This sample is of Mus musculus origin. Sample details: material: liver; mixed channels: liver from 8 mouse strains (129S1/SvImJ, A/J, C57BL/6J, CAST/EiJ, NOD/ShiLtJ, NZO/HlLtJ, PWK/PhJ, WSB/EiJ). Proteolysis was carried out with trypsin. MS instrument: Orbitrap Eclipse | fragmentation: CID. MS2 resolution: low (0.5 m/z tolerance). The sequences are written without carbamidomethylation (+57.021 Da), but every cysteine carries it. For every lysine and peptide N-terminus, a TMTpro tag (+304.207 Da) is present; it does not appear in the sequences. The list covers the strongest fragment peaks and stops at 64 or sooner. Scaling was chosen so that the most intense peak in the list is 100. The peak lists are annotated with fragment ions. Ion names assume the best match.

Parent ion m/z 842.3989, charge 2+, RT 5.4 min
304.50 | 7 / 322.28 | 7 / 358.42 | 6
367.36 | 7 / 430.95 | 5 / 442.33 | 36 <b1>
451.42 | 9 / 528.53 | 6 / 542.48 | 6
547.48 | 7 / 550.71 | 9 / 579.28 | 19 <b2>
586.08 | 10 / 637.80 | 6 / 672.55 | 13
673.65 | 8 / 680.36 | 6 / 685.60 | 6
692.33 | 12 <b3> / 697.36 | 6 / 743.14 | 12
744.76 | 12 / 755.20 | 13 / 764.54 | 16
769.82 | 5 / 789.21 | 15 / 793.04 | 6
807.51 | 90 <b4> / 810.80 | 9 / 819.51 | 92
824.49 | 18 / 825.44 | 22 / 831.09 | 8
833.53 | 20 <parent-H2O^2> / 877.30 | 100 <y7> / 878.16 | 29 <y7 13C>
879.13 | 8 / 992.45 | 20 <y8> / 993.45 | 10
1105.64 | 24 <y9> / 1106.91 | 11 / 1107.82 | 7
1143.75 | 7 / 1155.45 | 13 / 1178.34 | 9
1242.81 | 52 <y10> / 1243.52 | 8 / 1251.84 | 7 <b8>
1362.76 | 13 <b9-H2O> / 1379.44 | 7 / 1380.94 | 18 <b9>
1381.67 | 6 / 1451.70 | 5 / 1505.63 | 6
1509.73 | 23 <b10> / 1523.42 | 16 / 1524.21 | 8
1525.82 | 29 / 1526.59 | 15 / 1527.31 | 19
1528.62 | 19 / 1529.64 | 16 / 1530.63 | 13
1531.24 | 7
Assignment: HHLDGET[+27.9949]EEER
Estimated probability: 85%
Modified residues: formylation on T7 | Chemical formula: C63[13C]7H107N19[15N]2O27 | Mass error: +0.7 ppm | Protein match: Glutathione S-transferase Mu 1 (Gstm1, P10649) | Organism: Mus musculus | Stretches of unproven order: G5-E8